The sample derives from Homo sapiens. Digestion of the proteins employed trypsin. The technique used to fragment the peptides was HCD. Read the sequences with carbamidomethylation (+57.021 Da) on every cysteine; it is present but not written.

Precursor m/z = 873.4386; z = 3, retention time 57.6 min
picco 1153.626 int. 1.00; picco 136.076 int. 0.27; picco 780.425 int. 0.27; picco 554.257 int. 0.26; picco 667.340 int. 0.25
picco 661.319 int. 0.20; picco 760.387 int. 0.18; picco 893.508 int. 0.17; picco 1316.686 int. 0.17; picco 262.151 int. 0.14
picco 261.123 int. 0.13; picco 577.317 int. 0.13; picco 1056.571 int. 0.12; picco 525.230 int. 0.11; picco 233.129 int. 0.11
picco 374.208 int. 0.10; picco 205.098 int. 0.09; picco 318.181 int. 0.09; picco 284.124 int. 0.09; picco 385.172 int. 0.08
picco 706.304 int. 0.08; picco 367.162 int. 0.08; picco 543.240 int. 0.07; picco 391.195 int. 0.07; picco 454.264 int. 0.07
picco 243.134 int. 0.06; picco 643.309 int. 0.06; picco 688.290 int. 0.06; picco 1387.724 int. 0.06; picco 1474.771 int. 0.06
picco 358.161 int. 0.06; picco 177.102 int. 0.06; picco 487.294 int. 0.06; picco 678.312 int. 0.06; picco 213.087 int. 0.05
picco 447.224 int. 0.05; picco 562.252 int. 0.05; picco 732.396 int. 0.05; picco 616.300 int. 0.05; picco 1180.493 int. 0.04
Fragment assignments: 262.151 y2, 391.195 y3, 554.257 y4, 667.340 y5, 780.425 y6, 893.508 y7, 1056.571 y8, 1153.626 y9, 577.317 y9++, 1316.686 y10, 1387.724 y11, 205.098 b2, 318.181 b3, 447.224 b4, 562.252 b5, 661.319 b6, 760.387 b7, 643.309 b6-H2O, 177.102 a2, 732.396 a7, 213.087 internal-PD, 233.129 internal-YP-CO, 243.134 internal-LE, 261.123 internal-YP, 284.124 internal-PDA, 358.161 internal-LED, 374.208 internal-PYL, 385.172 internal-PDAT, 487.294 internal-PYLL, 543.240 internal-PDATSA, 136.076 imm. Y
Hits:
1. GFLEDVVPDATSAYPYLLLYESR (0.99)
Formula: C122H180N26O38
Mass error: -0.5 ppm
Explained intensity: 88%
Protein: E3 ubiquitin-protein ligase TRIM17 (TRIM17, Q9Y577)
Protein positions: 292-314